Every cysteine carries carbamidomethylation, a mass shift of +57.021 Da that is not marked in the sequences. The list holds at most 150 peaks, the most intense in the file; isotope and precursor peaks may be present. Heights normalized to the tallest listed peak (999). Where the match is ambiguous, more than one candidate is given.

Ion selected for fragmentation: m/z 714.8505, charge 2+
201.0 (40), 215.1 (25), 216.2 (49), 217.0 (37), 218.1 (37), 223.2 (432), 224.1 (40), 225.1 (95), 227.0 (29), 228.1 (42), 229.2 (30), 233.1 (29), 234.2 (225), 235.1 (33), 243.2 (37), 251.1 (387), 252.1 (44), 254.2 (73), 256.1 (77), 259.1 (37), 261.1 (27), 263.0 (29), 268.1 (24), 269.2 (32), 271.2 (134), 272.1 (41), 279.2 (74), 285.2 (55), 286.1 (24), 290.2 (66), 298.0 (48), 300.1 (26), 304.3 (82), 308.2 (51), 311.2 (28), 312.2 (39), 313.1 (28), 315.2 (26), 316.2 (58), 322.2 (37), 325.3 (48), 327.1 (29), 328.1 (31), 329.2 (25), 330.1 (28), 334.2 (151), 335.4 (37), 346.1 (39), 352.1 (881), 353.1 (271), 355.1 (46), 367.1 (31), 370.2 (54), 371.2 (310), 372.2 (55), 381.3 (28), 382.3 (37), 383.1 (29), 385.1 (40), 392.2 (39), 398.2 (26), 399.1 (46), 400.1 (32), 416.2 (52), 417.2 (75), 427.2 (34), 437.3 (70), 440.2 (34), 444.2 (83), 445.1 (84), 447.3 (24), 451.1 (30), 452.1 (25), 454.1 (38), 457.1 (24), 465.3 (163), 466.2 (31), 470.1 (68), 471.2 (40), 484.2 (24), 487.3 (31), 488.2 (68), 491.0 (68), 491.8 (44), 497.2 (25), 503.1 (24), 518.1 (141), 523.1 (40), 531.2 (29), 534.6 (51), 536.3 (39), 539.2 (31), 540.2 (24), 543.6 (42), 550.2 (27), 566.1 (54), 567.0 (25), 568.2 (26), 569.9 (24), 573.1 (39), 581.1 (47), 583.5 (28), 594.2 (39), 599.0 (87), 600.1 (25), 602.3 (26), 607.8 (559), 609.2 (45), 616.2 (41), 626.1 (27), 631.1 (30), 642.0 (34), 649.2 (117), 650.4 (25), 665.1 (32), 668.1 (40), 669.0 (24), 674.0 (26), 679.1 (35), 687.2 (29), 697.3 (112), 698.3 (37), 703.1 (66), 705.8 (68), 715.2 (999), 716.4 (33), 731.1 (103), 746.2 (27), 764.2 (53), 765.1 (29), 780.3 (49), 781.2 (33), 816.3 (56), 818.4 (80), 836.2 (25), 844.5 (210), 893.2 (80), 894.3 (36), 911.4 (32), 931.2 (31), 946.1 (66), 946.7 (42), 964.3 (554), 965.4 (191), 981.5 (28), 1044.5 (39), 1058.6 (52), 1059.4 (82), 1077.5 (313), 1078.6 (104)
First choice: TIHIAEDMFHSK [firm, 99%]
Mods: none
Elemental formula: C63H97N17O19S
Monoisotopic mass: 1427.6867 Da
Intensity explained: 38%
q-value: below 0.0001
Measured neutral mass: 1427.686 Da
Fragment matches: [(352.1, "b(3)"), (607.8, "y(10)(2+)"), (964.3, "y(8)"), (1077.5, "y(9)"), (371.2, "y(3)"), (353.1, "b(3) isotope"), (234.2, "y(2)"), (965.4, "y(8) isotope"), (465.3, "b(4)"), (334.2, "b(3)-H2O"), (518.1, "y(4)"), (649.2, "y(5)"), (1078.6, "y(9) isotope"), (1059.4, "y(9)-H2O"), (893.2, "y(7)"), (372.2, "y(3) isotope"), (1058.6, "b(9)"), (780.3, "b(7)"), (536.3, "b(5)"), (894.3, "y(7) isotope"), (911.4, "b(8)"), (466.2, "b(4) isotope"), (650.4, "y(5) isotope"), (215.1, "b(2)")]

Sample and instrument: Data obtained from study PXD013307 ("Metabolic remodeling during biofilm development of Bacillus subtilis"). Species sampled: Bacillus subtilis subsp. subtilis NCIB 3610 = ATCC 6051 = DSM 10. Sample details: strain: NCIB 3610; material: pellicle biofilm cells; time: 32 h. Cleaved with trypsin. The fragments were produced by HCD. MS2 resolution: low (0.5 m/z tolerance).